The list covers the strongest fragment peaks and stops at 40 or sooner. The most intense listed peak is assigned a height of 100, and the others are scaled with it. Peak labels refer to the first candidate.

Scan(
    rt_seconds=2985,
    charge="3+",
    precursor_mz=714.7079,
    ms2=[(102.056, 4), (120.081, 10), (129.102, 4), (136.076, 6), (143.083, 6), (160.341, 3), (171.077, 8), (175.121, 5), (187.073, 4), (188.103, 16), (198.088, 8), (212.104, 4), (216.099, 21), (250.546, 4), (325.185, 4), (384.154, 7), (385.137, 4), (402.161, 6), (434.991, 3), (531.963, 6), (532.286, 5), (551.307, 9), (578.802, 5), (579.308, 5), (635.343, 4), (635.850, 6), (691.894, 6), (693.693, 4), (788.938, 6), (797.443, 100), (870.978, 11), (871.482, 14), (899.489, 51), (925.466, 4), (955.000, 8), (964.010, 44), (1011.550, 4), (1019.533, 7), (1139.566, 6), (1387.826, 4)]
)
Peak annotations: 175.121 y1 +R; 551.307 y4 +RYG; 691.894 y11^2; 797.443 y13^2 +PN; 870.978 y14^2 +F; 899.489 y15^2 +G; 964.010 y16^2 +E; 216.099 b2 +NT; 402.161 b4 +EG; 925.466 y7-NH3; 788.938 y13-NH3^2; 955.000 y16-H2O^2; 198.088 b2-H2O; 384.154 b4-H2O; 385.137 b4-NH3; 188.103 a2; 187.073 int(EG); 212.104 int(PN); 325.185 int(PNI); 102.056 Imm-E; 120.081 Imm-F; 136.076 Imm-Y; 871.482 y14^2+i
Proposed peptides:
* NTEGFPNILTIIYDRYGR - 99%
Formula: C97H148N26O29
Matched intensity: 81%
Bonds covered: 7 of 17
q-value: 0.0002
Protein's organism: Cellulophaga lytica
Neutral mass: 2141.102 Da
Order taken from the database: N1-T2, P6-N7, I8-D14, R15-G17

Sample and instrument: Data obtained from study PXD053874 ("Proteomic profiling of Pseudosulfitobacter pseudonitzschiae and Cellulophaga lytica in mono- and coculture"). Organisms in this study: Cellulophaga lytica and Pseudosulfitobacter pseudonitzschiae. Experimental condition: material: cells from agar colonies; medium: RMAR agar (1.2% agar). Proteolytic enzyme: trypsin. Tandem mass spectra were obtained on Orbitrap Exploris 480 by means of HCD fragmentation.